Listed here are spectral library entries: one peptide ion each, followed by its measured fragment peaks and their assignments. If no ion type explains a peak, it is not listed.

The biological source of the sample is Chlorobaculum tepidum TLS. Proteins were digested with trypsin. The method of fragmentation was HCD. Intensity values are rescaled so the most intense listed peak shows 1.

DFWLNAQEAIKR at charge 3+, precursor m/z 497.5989
x: 235.1075, h: 1.000, annotation: a(2)
x: 303.2138, h: 0.115, annotation: y(2)
x: 465.2599, h: 0.179, annotation: y(8)++
x: 487.3340, h: 0.204, annotation: y(4)
x: 521.8040, h: 0.262, annotation: y(9)++
x: 614.8414, h: 0.116, annotation: y(10)++
x: 616.3763, h: 0.443, annotation: y(5)
x: 744.4377, h: 0.229, annotation: y(6)
x: 815.4727, h: 0.333, annotation: y(7)
x: 912.4917, h: 0.146, annotation: y(8)-NH3
x: 929.5182, h: 0.560, annotation: y(8)
How sure: confident, 99%